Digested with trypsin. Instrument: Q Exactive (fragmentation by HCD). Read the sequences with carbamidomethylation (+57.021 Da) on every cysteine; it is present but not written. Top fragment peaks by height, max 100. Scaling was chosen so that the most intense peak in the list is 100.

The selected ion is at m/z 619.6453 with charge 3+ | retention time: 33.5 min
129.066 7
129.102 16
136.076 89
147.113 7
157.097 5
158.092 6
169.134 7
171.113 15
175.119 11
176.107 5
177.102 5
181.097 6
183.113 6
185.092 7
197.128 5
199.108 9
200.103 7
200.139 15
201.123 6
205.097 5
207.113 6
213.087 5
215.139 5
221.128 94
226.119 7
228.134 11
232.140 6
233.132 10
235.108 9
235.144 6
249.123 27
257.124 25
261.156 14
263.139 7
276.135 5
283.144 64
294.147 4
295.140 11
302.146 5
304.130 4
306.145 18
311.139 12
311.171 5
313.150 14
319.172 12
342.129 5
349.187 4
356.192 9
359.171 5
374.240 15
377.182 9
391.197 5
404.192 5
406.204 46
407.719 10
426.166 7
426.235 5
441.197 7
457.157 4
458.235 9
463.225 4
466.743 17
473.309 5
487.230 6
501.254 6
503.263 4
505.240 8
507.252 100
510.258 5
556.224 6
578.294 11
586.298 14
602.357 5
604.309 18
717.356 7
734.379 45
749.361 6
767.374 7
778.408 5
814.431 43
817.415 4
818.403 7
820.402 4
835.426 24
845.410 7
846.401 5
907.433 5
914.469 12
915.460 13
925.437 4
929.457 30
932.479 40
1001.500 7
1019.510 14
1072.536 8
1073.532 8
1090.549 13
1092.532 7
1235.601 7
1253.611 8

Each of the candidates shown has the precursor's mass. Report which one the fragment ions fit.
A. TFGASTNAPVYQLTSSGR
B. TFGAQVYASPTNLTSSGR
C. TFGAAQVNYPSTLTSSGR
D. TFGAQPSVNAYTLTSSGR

The answer is B. In terms of matched b and y ions, the counts are 8 for A, 20 for B, 8 for C and 9 for D.

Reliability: 0.99
Ions assigned: int. GA 129.066 | imm Y 136.076 | int. SP-CO 157.097 | y1-NH3+ 158.092 | int. PT-CO 171.113 | y1+ 175.119 | int. FG-CO 177.102 | int. PT-H2O 181.097 | int. SP 185.092 | int. LT-H2O 197.128 | int. PT 199.108 | int. AQ 200.103 | int. QV-CO 200.139 | int. FG 205.097 | int. YA-CO 207.113 | int. LT 215.139 | a2+ 221.128 | int. QV 228.134 | y2+ 232.140 | int. YA 235.108 | int. VY-CO 235.144 | b2+ 249.123 | int. GAQ 257.124 | int. VY 263.139 | int. FGA 276.135 | int. PTN-H2O 295.140 | y3-NH3+ 302.146 | b3+ 306.145 | int. PTN 313.150 | y3+ 319.172 | a4+ 349.187 | int. GAQV 356.192 | b4-H2O+ 359.171 | b4+ 377.182 | int. QVY 391.197 | int. FGAQ 404.192 | y4+ 406.204 | int. PTNL 426.235 | y9++ 466.743 | b5-H2O+ 487.230 | y10-H2O++ 501.254 | b5+ 505.240 | y5+ 507.252 | y10++ 510.258 | b6-H2O+ 586.298 | b6+ 604.309 | y7-NH3+ 717.356 | y7+ 734.379 | b7-H2O+ 749.361 | b7+ 767.374 | y8-H2O+ 817.415 | y8-NH3+ 818.403 | b8-H2O+ 820.402 | y8+ 835.426 | b9-H2O+ 907.433 | y9-H2O+ 914.469 | y9-NH3+ 915.460 | b9+ 925.437 | y9+ 932.479 | y10-H2O+ 1001.500 | y10+ 1019.510 | y11-H2O+ 1072.536 | y11-H2O+ iso1 1073.532 | y11+ 1090.549 | y12-H2O+ 1235.601 | y12+ 1253.611